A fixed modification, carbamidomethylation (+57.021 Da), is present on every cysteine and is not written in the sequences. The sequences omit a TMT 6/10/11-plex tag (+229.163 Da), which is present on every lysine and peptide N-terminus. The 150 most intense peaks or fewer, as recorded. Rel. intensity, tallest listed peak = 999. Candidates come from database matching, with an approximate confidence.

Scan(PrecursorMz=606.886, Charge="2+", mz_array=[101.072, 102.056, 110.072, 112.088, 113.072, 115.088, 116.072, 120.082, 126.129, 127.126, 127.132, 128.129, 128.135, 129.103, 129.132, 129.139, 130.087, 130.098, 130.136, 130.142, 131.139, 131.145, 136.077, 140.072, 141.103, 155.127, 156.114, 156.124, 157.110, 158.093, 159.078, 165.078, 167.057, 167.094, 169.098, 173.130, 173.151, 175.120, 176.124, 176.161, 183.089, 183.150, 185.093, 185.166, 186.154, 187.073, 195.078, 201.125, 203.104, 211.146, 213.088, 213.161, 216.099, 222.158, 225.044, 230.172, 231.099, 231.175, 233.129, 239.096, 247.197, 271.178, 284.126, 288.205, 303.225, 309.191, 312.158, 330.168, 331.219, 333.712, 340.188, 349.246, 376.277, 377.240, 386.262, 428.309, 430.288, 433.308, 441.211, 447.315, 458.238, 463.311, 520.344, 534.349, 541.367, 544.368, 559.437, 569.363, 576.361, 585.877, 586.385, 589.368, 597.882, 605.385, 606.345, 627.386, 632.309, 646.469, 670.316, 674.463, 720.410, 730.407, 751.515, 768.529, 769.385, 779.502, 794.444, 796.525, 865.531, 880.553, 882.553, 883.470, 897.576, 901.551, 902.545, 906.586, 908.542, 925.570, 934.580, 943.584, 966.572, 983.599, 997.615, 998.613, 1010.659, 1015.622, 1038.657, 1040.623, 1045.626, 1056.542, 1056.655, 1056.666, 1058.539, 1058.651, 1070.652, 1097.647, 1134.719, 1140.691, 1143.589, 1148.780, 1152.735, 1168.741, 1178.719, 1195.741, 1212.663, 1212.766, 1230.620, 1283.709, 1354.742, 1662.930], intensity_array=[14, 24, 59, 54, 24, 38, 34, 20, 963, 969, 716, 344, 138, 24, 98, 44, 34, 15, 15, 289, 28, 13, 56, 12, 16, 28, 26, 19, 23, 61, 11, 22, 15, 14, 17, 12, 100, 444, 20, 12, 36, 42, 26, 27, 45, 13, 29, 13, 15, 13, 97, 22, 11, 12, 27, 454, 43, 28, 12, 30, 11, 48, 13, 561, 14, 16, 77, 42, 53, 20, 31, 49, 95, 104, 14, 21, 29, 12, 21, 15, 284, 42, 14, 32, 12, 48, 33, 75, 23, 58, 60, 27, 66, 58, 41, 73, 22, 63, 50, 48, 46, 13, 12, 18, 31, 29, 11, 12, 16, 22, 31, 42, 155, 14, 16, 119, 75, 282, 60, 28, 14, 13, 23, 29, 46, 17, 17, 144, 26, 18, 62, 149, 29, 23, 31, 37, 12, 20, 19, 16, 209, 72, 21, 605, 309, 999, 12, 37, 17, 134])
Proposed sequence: TVRPIEIR, fairly confident, 90%
Mods: only the fixed ones; Calculated mass: 1211.7553 Da; From protein: Polyribonucleotide nucleotidyltransferase (pnp, Q0KCT4); Organism: Cupriavidus necator; Stretches of unproven order: P4-I5
Ions assigned: p = 1212.766, tag reporter = 127.126, tag reporter = 126.129, tag reporter = 127.132, y(2) = 288.205, intact tag = 230.172, y(1) = 175.120, tag reporter = 128.129, tag reporter = 130.142, b(6) = 925.570, a(6) = 897.576, tag reporter = 128.135, tag reporter = 129.132, b(6)-NH3 = 908.542, b(3)-NH3 = 569.363, y(5) = 627.386, p-H2O++ = 597.882, y(1)-NH3 = 158.093, b(3) = 586.385, immonium R-NH3 = 112.088, b(1) = 331.219, y(2)-NH3 = 271.178, a(7) = 1010.659, tag reporter = 129.139, internal-PIE = 340.188, y(7) = 882.553, b(5)-NH3 = 779.502, b(2) = 430.288, intact tag iso1 = 231.175, tag reporter = 131.139, immonium E = 102.056, y(1)-H2O = 157.110, b(4)-NH3++ = 333.712, y(1) iso1 = 176.124, a(5) = 768.529, b(7) = 1038.657, y(7)-NH3 = 865.531, tag reporter = 130.136, a(1) = 303.225, tag reporter = 131.145, b(5) = 796.525

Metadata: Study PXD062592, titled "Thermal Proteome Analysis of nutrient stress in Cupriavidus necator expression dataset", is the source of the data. This one is from Cupriavidus necator H16. Experimental condition: strain: H16; material: cells. The proteins had been digested by trypsin. Measurements were performed with Q Exactive as the instrument. The software merged each recognised isotope cluster into one peak at charge 1.